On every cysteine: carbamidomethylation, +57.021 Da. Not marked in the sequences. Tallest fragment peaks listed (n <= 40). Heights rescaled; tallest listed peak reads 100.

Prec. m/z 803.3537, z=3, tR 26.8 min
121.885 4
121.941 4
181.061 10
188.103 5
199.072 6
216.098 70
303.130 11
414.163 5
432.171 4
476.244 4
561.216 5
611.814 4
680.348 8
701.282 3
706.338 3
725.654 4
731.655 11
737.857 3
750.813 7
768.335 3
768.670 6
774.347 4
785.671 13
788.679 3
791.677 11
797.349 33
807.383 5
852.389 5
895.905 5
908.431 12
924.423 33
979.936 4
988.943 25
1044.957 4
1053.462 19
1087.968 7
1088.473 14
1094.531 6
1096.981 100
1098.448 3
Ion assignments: 476.244 [y4], 706.338 [y6 +TE], 807.383 [y7 +T], 908.431 [y8 +T], 1094.531 [y10 +SV], 611.814 [y11^2 +K], 680.348 [y12^2 +H], 737.857 [y13^2 +D], 852.389 [y15^2 +ND], 895.905 [y16^2 +S], 924.423 [y17^2 +G], 988.943 [y18^2 +E], 1053.462 [y19^2 +E], 1096.981 [y20^2 +S], 731.655 [y20^3], 774.347 [y21^3 +Q], 216.098 [b2 +SQ], 303.130 [b3 +S], 432.171 [b4 +E], 561.216 [b5 +E], 701.282 [b13^2], 750.813 [b14^2 +V], 979.936 [y18-18^2], 1044.957 [y19-17^2], 1087.968 [y20-18^2], 1088.473 [y20-17^2], 199.072 [b2-17], 414.163 [b4-18], 188.103 [a2], 797.349 [parent-18^3]
Likeliest peptide: SQSEEGSNDDHKSVTTTESQNK (99%)
Modified residues: none
Calculated monoisotopic mass: 2407.0371 Da
Backbone bonds with an ion: 16 of 21
Measured neutral mass: 2407.039 Da
Order not shown by the fragments: N8-D9, T17-E18, S19-K22

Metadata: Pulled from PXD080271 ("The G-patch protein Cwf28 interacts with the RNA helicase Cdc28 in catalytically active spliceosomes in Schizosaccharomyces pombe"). The sample derives from Schizosaccharomyces pombe. The sample: strain: h- cwf28-TAP::KanMX4; genotype: Cwf28 C-terminally TAP-tagged; material: tandem affinity purification eluate from cells; treatment: bait: Cwf28-TAP; medium: YE + 5S, 32 °C; extract: tandem affinity purification, tryptic digest. Proteolysis was carried out with trypsin. Acquisition details: instrument LTQ Orbitrap Elite, fragmentation HCD.